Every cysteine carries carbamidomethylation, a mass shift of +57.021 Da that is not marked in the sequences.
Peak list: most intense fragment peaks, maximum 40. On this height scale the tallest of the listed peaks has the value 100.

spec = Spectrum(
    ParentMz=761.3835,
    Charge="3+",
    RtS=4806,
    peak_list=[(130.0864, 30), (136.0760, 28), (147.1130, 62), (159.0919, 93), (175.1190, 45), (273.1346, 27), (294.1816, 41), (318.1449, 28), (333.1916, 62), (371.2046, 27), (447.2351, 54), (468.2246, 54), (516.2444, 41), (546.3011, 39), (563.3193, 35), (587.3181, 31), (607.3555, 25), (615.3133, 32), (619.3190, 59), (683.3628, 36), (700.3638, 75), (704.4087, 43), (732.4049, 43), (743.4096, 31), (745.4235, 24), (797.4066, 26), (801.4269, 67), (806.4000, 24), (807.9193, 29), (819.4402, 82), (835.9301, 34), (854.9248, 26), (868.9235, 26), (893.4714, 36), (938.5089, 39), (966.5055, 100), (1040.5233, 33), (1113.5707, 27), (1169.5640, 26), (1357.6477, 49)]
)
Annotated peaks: 147.1130 (y1); 333.1916 (y2); 447.2351 (y3); 546.3011 (y4); 683.3628 (y5); 797.4066 (y6); 1040.5233 (y8); 1169.5640 (y9); 371.2046 (b3); 619.3190 (b5); 732.4049 (b6); 819.4402 (b7); 966.5055 (b8); 1113.5707 (b9); 1357.6477 (b11); 868.9235 (b14++); 130.0864 (y1-NH3); 801.4269 (b7-H2O); 704.4087 (a6); 938.5089 (a8); 159.0919 (imm. W)
Peptide: VRDTFISFFEDKNHVNWK 99%
Modified residues: none
Error: +0.3 ppm
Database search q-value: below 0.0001
Protein match: Alanine--tRNA ligase (KK1_022008, A0A151TMU2)
Residues: 62-79
Taxon: Cajanus cajan

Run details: Sample species: Cajanus cajan. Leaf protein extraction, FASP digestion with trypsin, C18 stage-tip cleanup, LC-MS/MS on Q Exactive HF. Recorded for this sample: material: leaf. The protein sample was treated with trypsin for digestion. Instrument = Q Exactive HF.